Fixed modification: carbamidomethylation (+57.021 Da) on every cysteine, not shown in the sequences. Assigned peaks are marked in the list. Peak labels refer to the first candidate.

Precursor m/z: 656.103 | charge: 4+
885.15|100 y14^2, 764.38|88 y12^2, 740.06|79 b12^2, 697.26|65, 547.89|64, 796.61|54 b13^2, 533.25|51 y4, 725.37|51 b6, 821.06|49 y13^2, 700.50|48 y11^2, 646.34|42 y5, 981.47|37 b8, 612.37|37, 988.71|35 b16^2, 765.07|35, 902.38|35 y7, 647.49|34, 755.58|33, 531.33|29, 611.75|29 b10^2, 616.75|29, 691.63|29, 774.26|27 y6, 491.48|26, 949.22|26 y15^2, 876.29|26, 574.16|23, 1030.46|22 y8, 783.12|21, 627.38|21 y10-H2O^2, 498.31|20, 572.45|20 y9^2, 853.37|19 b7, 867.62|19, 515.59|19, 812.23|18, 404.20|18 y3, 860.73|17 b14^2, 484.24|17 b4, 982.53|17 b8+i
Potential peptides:
#1 LQLEQIQQLQQQLQQQLEEQK, probability 0.99
Mods: none
Elemental formula: C112H189N33O39
Theoretical neutral mass: 2620.3820 Da
Matched intensity: 63%
Bond coverage: 13 of 20
Observed mass: 2620.383 Da

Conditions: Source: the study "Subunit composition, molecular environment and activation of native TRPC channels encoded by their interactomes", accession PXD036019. Species listed for the study: Mus musculus and Rattus norvegicus. Sample details: material: brain plasma membrane-enriched fraction; extract: solubilised in ComplexioLyte CL-91. enzyme=trypsin. Low-resolution MS/MS; allow 0.5 m/z on fragment masses.